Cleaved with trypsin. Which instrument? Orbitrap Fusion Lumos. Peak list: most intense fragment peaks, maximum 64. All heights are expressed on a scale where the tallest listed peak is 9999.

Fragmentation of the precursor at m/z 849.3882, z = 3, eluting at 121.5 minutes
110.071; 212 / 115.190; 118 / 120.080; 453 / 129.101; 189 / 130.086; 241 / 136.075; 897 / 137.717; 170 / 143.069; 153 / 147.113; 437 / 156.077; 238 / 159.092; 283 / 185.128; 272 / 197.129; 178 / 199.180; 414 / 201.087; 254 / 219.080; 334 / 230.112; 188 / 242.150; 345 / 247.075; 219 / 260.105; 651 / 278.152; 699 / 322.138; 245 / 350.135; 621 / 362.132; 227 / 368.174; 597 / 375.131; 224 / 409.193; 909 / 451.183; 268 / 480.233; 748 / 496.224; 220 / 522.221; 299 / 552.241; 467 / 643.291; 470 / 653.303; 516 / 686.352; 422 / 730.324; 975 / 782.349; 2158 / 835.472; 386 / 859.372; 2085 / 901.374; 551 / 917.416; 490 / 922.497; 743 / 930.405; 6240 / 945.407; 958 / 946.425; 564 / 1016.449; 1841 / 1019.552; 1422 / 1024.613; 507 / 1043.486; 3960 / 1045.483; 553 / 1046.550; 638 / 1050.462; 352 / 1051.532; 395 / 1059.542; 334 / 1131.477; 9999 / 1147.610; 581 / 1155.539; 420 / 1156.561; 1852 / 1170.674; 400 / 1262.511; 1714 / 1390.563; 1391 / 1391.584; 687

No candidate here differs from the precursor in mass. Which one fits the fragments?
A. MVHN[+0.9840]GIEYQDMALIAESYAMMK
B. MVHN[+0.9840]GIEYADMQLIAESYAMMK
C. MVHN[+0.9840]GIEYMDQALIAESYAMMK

B fits best. The number of matched b and y ions is 15 for A, 18 for B and 15 for C.

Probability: 95%
Matched peaks: 110.071: immonium H, 129.101: y1-H2O, 130.086: y1-NH3, 136.075: immonium Y, 147.113: y1, 185.128: IA internal, 201.087: AE internal, 219.080: DM-CO internal, 242.150: QL internal, 247.075: DM internal, 260.105: MQ internal, 278.152: y2, 322.138: SYA internal, 350.135: YAD internal, 368.174: b3, 375.131: DMQ internal, 409.193: y3, 451.183: AESY internal, 480.233: y4, 643.291: y5, 653.303: b6, 730.324: y6, 782.349: b7, 859.372: y7, 917.416: a8, 930.405: y8, 945.407: b8, 1016.449: b9, 1043.486: y9, 1131.477: b10, 1156.561: y10, 1262.511: b11, 1390.563: b12